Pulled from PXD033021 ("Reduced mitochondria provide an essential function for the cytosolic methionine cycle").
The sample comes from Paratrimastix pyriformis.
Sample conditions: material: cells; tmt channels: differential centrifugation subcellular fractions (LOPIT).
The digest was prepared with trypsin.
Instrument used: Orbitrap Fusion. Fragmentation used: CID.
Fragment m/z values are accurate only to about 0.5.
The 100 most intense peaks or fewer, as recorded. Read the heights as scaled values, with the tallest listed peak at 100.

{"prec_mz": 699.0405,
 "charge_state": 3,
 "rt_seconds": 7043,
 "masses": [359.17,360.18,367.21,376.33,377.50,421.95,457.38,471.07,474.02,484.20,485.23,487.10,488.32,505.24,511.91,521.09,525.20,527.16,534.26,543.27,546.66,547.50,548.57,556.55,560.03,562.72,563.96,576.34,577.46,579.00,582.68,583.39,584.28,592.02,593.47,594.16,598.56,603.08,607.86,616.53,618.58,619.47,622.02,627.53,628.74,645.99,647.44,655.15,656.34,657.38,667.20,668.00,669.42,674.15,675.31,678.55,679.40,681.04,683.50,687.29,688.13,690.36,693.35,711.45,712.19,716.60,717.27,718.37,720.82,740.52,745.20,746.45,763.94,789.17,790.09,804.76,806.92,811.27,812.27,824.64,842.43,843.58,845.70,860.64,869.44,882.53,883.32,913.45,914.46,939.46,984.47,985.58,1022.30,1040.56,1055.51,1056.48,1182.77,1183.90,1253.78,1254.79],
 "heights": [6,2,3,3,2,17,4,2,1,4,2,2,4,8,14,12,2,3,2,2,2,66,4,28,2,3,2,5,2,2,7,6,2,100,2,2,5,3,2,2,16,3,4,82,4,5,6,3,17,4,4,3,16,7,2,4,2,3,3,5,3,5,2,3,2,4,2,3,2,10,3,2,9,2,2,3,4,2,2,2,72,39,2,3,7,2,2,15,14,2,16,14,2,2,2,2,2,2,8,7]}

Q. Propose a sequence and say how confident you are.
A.
* [TMT6plex]-ALELPEGTAAAPAWESPR: 99%

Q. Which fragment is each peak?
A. 359.17 y3, 360.18 y3+i, 421.95 y7(2+), 488.32 y4, 547.50 b9-H2O(2+), 556.55 b9(2+), 592.02 b10(2+), 618.58 b11-H2O(2+), 627.53 b11(2+), 656.34 b4 or y5-H2O, 842.43 y7, 843.58 y7+i, 913.45 y8, 984.47 y9, 1253.78 b11, 1254.79 b11+i